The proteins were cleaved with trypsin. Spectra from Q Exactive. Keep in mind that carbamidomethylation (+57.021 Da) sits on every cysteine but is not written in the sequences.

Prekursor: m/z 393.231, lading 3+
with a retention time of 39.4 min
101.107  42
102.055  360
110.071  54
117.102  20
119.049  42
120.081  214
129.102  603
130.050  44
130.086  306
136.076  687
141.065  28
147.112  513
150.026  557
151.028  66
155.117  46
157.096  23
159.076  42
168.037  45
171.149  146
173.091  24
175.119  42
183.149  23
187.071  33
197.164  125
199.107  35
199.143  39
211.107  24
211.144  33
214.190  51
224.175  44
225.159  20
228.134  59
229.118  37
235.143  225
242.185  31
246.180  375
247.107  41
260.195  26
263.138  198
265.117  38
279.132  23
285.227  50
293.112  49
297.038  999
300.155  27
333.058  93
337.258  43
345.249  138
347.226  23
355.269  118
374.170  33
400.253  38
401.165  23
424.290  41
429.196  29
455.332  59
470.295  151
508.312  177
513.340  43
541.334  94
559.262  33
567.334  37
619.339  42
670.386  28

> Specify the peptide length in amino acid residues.
10 residues.

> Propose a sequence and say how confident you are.
  KIIDAEYVVK [99%]

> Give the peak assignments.
136.076 [immonium Y] | 129.102 [y1-H2O] | 147.112 [y1] | 246.180 [y2] | 102.055 [immonium E] | 130.086 [y1-NH3] | 508.312 [y4] | 470.295 [b4] | 345.249 [y3] | 355.269 [b3] | 541.334 [b5] | 214.190 [a2] | 224.175 [b2-H2O] | 513.340 [a5] | 337.258 [b3-H2O] | 101.107 [a1] | 619.339 [y5-H2O] | 242.185 [b2] | 429.196 [internal IDAE] | 300.155 [internal IDA] | 225.159 [b2-NH3]

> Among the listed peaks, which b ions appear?
b2, b3, b4 and b5.

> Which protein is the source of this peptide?
Pyruvate, phosphate dikinase (HMPREF9195_01616, A0AA87NSD1, Treponema medium), residues 338 to 347.

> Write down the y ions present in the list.
y1, y2, y3 and y4.

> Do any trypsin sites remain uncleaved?
Total missed: 1 (after K1).